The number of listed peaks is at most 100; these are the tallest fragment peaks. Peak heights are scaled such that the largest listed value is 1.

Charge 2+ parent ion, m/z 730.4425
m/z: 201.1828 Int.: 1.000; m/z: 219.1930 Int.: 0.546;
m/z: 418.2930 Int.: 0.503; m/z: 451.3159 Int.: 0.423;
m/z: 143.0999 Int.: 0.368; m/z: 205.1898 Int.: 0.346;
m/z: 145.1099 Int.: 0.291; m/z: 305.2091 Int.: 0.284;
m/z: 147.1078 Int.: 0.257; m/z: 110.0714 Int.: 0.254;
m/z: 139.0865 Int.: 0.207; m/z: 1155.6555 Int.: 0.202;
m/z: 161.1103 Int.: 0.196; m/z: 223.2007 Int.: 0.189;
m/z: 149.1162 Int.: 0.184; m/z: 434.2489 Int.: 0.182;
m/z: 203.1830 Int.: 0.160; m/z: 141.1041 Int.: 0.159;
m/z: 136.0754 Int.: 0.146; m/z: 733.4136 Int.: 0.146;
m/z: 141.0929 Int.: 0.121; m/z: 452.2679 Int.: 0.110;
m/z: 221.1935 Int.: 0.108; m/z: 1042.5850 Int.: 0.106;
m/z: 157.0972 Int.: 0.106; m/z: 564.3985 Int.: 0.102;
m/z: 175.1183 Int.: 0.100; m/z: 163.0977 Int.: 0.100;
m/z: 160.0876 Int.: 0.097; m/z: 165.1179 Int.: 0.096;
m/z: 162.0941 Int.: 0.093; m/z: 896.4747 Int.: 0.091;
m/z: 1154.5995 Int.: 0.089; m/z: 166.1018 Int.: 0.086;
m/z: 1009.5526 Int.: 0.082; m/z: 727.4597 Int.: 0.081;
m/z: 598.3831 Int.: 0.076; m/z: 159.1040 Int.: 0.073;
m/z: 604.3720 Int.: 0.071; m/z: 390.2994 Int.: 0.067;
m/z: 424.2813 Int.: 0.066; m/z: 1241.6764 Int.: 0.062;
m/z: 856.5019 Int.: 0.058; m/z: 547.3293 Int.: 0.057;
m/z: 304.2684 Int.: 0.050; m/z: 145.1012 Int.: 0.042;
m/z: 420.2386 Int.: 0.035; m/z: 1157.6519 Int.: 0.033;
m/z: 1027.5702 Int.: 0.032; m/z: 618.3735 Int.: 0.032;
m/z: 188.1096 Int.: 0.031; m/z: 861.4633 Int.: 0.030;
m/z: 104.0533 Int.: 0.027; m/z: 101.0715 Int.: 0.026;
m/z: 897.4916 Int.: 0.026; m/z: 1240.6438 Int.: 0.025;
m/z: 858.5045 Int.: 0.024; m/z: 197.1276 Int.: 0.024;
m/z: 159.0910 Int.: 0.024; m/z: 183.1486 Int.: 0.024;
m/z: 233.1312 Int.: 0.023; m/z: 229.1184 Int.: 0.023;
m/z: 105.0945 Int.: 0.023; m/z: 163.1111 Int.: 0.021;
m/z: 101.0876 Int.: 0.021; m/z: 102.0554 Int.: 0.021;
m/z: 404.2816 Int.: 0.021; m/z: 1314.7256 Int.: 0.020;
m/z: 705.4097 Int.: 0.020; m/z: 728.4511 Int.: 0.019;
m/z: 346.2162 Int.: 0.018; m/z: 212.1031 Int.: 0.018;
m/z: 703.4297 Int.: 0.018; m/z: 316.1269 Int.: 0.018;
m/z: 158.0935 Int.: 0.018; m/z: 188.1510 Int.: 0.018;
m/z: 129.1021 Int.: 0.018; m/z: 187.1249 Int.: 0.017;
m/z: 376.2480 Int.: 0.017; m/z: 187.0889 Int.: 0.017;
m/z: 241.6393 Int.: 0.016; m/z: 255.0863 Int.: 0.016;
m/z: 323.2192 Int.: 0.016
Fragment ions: {"y1": 451.32, "y2": 564.40, "y6": 1042.59, "b1": 418.29, "b2": 547.33, "b3": 618.37, "b5": 896.47, "b6": 1009.55, "a1": 390.30, "Imm-E": 102.06, "Imm-M": 104.05, "intact tag": 305.21}
Sequences that fit: {"[+304.2054]-LEAMFLK[+304.2054]": "90%"}
Chemical formula: C54[13C]14H114N14[15N]2O16S; Theoretical neutral mass: 1458.8730 Da; Matched intensity: 20%; Cleavages seen: 5 of 6; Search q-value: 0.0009; Taxon: Acanthochromis polyacanthus; Observed mass: 1458.870 Da; Order taken from the database: M4-F5

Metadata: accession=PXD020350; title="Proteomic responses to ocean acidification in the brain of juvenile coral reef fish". Derived from Acanthochromis polyacanthus. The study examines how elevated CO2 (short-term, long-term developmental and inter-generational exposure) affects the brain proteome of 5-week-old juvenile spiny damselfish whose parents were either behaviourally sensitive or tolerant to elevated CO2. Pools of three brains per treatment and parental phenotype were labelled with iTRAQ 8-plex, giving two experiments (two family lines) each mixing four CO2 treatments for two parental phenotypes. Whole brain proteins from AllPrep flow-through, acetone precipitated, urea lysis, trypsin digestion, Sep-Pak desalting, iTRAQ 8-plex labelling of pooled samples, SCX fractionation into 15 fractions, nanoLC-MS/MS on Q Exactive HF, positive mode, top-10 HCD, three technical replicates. The protease used was trypsin. Note that the instrument was Q Exactive HF.